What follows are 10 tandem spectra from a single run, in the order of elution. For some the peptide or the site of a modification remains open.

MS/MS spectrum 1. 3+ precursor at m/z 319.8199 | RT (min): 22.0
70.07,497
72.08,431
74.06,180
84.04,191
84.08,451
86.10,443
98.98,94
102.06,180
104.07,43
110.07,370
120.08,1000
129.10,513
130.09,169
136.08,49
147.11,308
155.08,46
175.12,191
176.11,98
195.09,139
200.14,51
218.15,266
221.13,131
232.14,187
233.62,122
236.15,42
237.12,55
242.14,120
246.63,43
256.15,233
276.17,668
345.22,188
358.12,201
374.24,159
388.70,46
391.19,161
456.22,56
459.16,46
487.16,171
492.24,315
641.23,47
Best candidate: M[Dioxidation]GHEPGVAK
ID confidence: strong
Elemental formula: C39H64N12O14S
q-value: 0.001
From protein: Claudin-11 (Cldn11, Q60771)
Peak assignments:
ion	m/z
y1-H2O	129.10
imm P	70.07
imm K-NH3	84.08
imm V	72.08
imm H	110.07
y1	147.11
y2	218.15
b3	358.12
imm E-H2O	84.04
imm E	102.06
y1^2	74.06
b4	487.16
y1-NH3	130.09
y4	374.24
y2-H2O	200.14
b6	641.23
a4	459.16
y8-H2O^2	388.70
y5^2	236.15

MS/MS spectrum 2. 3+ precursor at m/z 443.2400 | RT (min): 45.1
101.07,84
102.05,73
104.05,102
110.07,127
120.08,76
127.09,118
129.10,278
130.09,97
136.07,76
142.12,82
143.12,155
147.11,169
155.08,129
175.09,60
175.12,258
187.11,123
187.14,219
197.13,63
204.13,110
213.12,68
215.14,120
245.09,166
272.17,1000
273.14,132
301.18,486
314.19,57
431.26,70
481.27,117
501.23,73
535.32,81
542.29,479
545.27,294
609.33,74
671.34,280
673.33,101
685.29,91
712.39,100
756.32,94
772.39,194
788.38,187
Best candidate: DVK[Methyl]GQIGAPM[Oxidation]PGK
ID confidence: moderate
Alternative assignments: D[Methyl]VKGQIGAPM[Oxidation]PGK - very weak
Peak assignments, assuming the first:
ion	m/z
y3	301.18
b5	542.29
y5	545.27
y1-H2O	129.10
y1	147.11
y5^2	273.14
a2	187.11
y5-CH4SO	481.27
y2	204.13
imm M	104.05
y7	673.33
b7	712.39
y1-NH3	130.09
imm Q	101.07
y7-CH4SO	609.33

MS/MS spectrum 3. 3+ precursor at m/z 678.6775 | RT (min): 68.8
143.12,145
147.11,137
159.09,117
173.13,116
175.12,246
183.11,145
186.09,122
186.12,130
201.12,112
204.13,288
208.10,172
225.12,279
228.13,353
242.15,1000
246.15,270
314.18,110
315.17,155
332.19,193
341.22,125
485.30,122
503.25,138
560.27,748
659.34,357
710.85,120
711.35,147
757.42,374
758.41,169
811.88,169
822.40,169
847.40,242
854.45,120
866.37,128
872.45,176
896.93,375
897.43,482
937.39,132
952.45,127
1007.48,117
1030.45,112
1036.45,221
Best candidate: LQVASDENYK[Methyl]DPTNLQGK
ID confidence: moderate
Alternative assignments: LQVASDE[Methyl]NYKDPTNLQGK - very weak
From protein: Spectrin alpha chain, non-erythrocytic 1 (Sptan1, P16546)
Peak assignments, assuming the first:
ion	m/z
b2	242.15
y16^2 isotope	897.43
y16^2	896.93
y7	757.42
internal QV	228.13
y2	204.13
b2-NH3	225.12
y15^2	847.40
y3	332.19
y8	872.45
y14^2	811.88
y3-NH3	315.17
y12^2 isotope	711.35
y1	147.11
y2-H2O	186.12
y17-NH3^2	952.45
b3	341.22
internal QG	186.09
y12^2	710.85
y3-H2O	314.18

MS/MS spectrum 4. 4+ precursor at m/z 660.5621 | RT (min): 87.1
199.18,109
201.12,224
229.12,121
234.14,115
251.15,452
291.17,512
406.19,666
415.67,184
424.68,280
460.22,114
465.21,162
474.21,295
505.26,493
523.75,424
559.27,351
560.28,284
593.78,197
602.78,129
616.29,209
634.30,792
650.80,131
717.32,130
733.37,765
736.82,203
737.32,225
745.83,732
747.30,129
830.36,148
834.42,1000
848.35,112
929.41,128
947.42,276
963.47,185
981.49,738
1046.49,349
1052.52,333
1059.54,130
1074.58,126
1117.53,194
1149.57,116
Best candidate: LHDEDHTVVASNN[Deamidated]GPAFTVEVDGSK
ID confidence: strong
Alternative assignments: LHDEDHTVVASN[Deamidated]NGPAFTVEVDGSK - very weak
Elemental formula: C112H171N31O43
From protein: Propionyl-CoA carboxylase alpha chain, mitochondrial (Pcca, Q91ZA3)
Peak assignments, assuming the first:
ion	m/z
y8	834.42
y6	634.30
y7	733.37
y9	981.49
b14^2	745.83
y4	406.19
y3	291.17
y5	505.26
b2	251.15
b9^2	523.75
b10^2	559.27
b9	1046.49
y10	1052.52
b8^2	474.21
b7^2	424.68
b8	947.42
b14-NH3^2	737.32
internal TV	201.12
y6-H2O	616.29
b14-H2O^2	736.82
b11-H2O^2	593.78
b10	1117.53
y9-H2O	963.47
b7-H2O^2	415.67
b8-H2O^2	465.21
b12-H2O^2	650.80
b13^2	717.32
b11^2	602.78
b6	747.30
b8-H2O	929.41
internal VE	229.12
y11	1149.57
y2	234.14
b7	848.35

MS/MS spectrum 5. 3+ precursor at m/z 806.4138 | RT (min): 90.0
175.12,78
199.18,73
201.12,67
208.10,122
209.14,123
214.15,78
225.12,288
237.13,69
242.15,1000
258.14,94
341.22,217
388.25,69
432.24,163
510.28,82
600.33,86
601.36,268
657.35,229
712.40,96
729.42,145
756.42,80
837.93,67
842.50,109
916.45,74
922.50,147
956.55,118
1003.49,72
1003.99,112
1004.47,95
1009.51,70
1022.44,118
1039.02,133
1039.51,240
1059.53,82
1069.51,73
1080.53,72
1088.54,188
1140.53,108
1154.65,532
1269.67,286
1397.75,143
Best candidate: LQVASDENYKDPTNLQGK[Formyl]LQK
ID confidence: strong
Elemental formula: C104H169N29O37
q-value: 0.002
From protein: Spectrin alpha chain, non-erythrocytic 1 (Sptan1, P16546)
Peak assignments:
ion	m/z
b2	242.15
y10	1154.65
b2-NH3	225.12
y11	1269.67
y5	601.36
y18^2 isotope	1039.51
b3	341.22
y19^2	1088.54
y6	729.42
y12	1397.75
y18^2	1039.02
y8	956.55
y17^2 isotope	1003.99
y7	842.50
y6-NH3	712.40
y2-NH3	258.14
a2	214.15
y17^2	1003.49
y3	388.25

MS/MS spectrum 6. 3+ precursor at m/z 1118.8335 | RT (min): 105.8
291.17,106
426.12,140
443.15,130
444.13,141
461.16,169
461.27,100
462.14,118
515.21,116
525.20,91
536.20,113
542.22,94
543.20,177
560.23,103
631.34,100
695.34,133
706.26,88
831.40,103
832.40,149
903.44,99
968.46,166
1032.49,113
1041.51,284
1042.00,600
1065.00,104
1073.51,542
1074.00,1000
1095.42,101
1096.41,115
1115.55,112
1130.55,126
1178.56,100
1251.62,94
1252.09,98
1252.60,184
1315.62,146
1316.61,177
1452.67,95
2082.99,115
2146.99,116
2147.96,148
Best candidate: SGNSDVYENEIPGGQYTN[Deamidated]LHFQAHSM[Oxidation]GLGSK
ID confidence: weak
Alternative assignments: SGNSDVYENEIPGGQ[Deamidated]YTNLHFQAHSM[Oxidation]GLGSK - very weak
Peak assignments, assuming the first:
ion	m/z
y20^2	1074.00
y20-CH4SO^2	1042.00
y24^2	1316.61
b6-NH3	543.20
b5	461.16
y17^2	968.46
y8	832.40
y12	1315.62
b5-NH3	444.13
y7	695.34
b5-H2O	443.15
y21^2	1130.55
y20	2146.99
y20-CH4SO	2082.99
internal YENE	536.20
y3	291.17
y20-H2O^2	1065.00
b6	560.23
b10	1095.42
y11	1178.56
y5	461.27
y7-CH4SO	631.34
y9	903.44
y23^2	1252.09
b6-H2O	542.22
y12-CH4SO	1251.62
b7-NH3	706.26

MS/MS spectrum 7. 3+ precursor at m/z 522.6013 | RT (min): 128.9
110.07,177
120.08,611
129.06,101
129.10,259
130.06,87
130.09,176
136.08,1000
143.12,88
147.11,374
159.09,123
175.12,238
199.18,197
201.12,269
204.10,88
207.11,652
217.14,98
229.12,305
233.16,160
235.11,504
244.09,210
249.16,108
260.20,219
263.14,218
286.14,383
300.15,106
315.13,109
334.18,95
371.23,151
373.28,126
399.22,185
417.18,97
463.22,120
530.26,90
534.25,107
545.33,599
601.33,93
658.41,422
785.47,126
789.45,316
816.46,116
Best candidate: AYVEAN[Deamidated]QMLGDLIK
ID confidence: moderate
Alternative assignments: AYVEANQ[Deamidated]MLGDLIK - very weak
Peak assignments, assuming the first:
ion	m/z
imm Y	136.08
a2	207.11
y5	545.33
b2	235.11
y6	658.41
internal LGD	286.14
y1	147.11
y7	789.45
internal VE	229.12
internal VE-CO	201.12
y1-H2O	129.10
y2	260.20
internal YV	263.14
internal N[Deamidated]Q	244.09
internal LGDL	399.22
y1-NH3	130.09
y3	373.28
b4	463.22
internal AN[Deamidated]Q	315.13
b5	534.25
internal VEA	300.15
internal MLGD	417.18
b3	334.18

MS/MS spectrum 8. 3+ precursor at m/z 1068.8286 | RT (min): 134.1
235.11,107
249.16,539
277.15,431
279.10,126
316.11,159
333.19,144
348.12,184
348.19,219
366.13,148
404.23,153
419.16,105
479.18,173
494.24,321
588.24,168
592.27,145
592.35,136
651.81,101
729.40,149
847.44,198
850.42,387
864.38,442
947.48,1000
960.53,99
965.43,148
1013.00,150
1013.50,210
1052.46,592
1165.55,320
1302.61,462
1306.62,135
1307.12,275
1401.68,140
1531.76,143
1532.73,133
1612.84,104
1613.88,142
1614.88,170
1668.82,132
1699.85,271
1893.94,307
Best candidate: IYAEDPDNNFMPGAGPLVHLSTPSADMSTR isolated at M+1
ID confidence: weak
Alternative assignments: IYAEDPDN[Deamidated]NFMPGAGPLVHLSTPSADMSTR - very weak; IYAEDPDNN[Deamidated]FMPGAGPLVHLSTPSADMSTR - very weak
From protein: Methylcrotonoyl-CoA carboxylase subunit alpha, mitochondrial (Mccc1, Q99MR8)
Peak assignments, assuming the first:
ion	m/z
y19^2	947.48
y10	1052.46
a2	249.16
y12	1302.61
y8	864.38
b2	277.15
y4	494.24
y11	1165.55
y19	1893.94
y25^2 isotope	1307.12
b3	348.19
y20^2 isotope	1013.50
internal YAED	479.18
internal PDNNF	588.24
internal AED	316.11
y20^2	1013.00
y9	965.43
b5	592.27
y13	1401.68
y25^2	1306.62
y16	1668.82
internal YA	235.11
y12^2	651.81

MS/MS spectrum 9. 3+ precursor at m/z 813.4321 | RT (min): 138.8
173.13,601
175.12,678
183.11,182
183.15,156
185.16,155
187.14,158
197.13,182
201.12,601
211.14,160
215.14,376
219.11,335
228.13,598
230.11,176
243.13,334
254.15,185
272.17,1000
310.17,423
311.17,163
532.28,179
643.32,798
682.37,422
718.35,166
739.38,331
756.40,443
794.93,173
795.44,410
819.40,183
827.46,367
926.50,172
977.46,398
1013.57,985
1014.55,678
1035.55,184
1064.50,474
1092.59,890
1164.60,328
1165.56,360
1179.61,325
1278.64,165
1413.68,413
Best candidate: ISALQSAGVVVSM[Oxidation]SPAQ[Deamidated]LGTTIYK
ID confidence: strong
Elemental formula: C107H180N26O36S
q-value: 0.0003
From protein: Succinate--CoA ligase [ADP/GDP-forming] subunit alpha, mitochondrial (Suclg1, Q9WUM5)
Peak assignments:
ion	m/z
y10	1092.59
a2	173.13
b2	201.12
internal AGV	228.13
y2	310.17
y6	682.37
y13	1413.68
y7	795.44
b9	827.46
y11	1179.61
b3-H2O	254.15
b2-H2O	183.11

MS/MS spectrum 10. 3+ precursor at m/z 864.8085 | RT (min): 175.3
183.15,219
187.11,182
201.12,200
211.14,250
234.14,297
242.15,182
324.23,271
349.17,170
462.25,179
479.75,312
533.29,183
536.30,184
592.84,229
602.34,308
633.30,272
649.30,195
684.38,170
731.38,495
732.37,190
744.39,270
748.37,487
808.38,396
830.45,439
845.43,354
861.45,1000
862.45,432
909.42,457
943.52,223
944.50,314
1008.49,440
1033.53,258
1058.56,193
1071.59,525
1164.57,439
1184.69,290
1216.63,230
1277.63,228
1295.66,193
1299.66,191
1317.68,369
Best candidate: MLQM[Dioxidation]LVLPLIISSLVTGM[Oxidation]AALDSK
ID confidence: moderate
Alternative assignments: M[Dioxidation]LQMLVLPLIISSLVTGM[Oxidation]AALDSK - very weak
From protein: Excitatory amino acid transporter 1 (Slc1a3, P56564)
Peak assignments, assuming the first:
ion	m/z
b7	861.45
b9	1071.59
b6	748.37
y9	909.42
y10	1008.49
y8	808.38
y9-CH4SO	845.43
y10-CH4SO	944.50
y2	234.14
b10	1184.69
internal LPL	324.23
y8-CH4SO	744.39
internal LP	211.14
y13-H2O	1277.63
internal LP-CO	183.15
internal IS	201.12
b5	649.30
y13	1295.66
y5	533.29
internal LQ	242.15
y4	462.25
y3	349.17

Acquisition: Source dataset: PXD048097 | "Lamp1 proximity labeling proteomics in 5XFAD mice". Sample from Mus musculus. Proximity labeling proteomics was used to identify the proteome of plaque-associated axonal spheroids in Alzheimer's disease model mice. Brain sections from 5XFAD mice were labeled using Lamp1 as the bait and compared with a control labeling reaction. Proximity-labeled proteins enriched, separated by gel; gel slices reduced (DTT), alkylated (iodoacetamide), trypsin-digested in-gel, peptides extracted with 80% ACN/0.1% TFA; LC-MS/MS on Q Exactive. The sample: treatment: proximity labeling with Lamp1 bait. Protease used: trypsin. Spectra were recorded on Q Exactive using HCD fragmentation.